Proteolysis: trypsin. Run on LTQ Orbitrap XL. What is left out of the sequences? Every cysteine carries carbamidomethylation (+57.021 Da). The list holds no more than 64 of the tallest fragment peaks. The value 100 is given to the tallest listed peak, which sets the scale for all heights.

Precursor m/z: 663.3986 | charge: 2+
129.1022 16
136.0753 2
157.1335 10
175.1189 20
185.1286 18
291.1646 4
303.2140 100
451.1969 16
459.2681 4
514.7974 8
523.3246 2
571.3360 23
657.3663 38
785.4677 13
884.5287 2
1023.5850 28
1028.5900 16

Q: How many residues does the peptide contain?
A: A total of 13 residues.

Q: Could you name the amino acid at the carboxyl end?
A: Arginine, written R.

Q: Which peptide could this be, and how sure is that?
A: ALLGSVKPAADKR 99%

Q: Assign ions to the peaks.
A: 157.1335 a2, 175.1189 y1, 185.1286 b2, 303.2140 y2, 514.7974 y10²⁺, 523.3246 b6-H2O, 571.3360 y11²⁺, 657.3663 y6, 785.4677 y7, 884.5287 y8, 1023.5850 b11, 1028.5900 y10